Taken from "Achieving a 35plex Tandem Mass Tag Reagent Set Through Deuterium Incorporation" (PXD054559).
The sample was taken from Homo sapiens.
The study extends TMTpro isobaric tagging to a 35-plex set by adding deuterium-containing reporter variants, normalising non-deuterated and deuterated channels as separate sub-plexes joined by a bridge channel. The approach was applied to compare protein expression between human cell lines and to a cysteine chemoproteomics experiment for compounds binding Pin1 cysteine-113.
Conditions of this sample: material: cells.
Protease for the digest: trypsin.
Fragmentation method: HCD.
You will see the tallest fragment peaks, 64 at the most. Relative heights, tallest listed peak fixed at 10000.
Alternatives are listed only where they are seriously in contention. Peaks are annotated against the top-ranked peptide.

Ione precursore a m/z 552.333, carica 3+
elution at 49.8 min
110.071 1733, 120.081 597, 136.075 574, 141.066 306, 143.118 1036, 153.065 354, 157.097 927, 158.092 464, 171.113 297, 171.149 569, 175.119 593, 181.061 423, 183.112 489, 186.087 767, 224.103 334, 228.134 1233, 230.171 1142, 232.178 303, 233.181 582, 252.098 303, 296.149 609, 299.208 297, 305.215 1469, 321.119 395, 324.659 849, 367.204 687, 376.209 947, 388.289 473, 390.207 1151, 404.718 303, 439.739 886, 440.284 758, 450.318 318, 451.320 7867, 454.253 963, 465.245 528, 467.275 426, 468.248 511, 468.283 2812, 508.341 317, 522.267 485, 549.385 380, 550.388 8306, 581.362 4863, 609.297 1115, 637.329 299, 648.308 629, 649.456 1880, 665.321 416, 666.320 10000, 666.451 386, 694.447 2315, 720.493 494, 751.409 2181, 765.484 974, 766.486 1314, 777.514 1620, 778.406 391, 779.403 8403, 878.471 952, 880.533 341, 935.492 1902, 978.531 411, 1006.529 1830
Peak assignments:
451.320  y1
550.388  y2
649.456  y3
720.493  y4
777.514  y5
465.245  b1
522.267  b2
609.297  b3
666.320  b4
779.403  b5
878.471  b6
935.492  b7
1006.529  b8
648.308  b4-H2O
751.409  a5
978.531  a8
143.118  int GI-CO
157.097  int VG
171.113  int GI
228.134  int VGA
305.215  cleaved tag
Suggested sequence: [+304.2071]-C[+57.0215]GSGIVGAVVK[+304.2071]
Est. probability: 99%
Competing matches: none in contention
Formula: C60[13C]14H129N15[15N]4O20S; Bond coverage: 10 of 10; Source protein: PDZ and LIM domain protein 3 (PDLIM3, Q53GG5); Position in protein: 297-307; Neutral mass: 1653.977 Da; Order taken from the database: none